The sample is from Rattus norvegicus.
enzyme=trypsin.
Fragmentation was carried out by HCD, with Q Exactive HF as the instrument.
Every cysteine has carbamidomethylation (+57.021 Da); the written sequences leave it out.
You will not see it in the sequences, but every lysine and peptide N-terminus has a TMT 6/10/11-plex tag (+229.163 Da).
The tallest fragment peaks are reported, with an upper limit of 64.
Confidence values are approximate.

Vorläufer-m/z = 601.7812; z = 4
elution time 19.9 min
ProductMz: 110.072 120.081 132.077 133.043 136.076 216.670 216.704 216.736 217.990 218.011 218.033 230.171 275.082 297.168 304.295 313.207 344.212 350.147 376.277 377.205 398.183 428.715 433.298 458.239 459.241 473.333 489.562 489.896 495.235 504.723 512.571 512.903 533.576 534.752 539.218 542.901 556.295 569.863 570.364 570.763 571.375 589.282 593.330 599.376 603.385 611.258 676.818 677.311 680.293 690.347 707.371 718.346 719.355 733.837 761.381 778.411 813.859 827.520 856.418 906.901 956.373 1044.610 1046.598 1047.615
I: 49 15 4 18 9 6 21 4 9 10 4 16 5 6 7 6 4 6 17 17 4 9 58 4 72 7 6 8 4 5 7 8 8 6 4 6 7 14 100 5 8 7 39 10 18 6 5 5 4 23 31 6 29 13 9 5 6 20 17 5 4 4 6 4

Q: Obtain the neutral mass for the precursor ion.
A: 2403.096 Da [(m/z − 1.00728) × 4].

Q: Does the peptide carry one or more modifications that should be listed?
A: Negative.

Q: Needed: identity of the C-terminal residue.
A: Lysine [K].

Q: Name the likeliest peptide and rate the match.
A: NDPYHPDHFNCANCGK
Estimated confidence: very high, 99%

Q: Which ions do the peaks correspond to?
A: 459.241 [b2+], 433.298 [y2+], 110.072 [imm(H)], 593.330 [y3+], 707.371 [y4+], 719.355 [b4+], 690.347 [y4-NH3+], 133.043 [imm(C(cam))], 376.277 [y1+], 856.418 [b5+], 230.171 [cleaved tag], 120.081 [imm(F)], 733.837 [b10++], 428.715 [b5++], 761.381 [y5-NH3+], 136.076 [imm(Y)], 489.896 [b10+++ 13C], 556.295 [b3+], 542.901 [b11+++], 297.168 [y3++], 489.562 [b10+++], 611.258 [int. PDHFN], 534.752 [b7++], 350.147 [int. HPD], 813.859 [b11++], 275.082 [int. NC], 778.411 [y5+], 676.818 [b9++], 495.235 [int. PYHP], 344.212 [b1+], 398.183 [int. PYH]

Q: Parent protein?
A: LIM and senescent cell antigen-like-containing domain protein (RGD1560732_predicted, A6K3T2), residues 232 to 247 (other genes whose proteins hold it: 1).

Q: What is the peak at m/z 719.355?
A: mz=719.355; ion=b4+; description=the first 4 residues (NDPY), charge 1+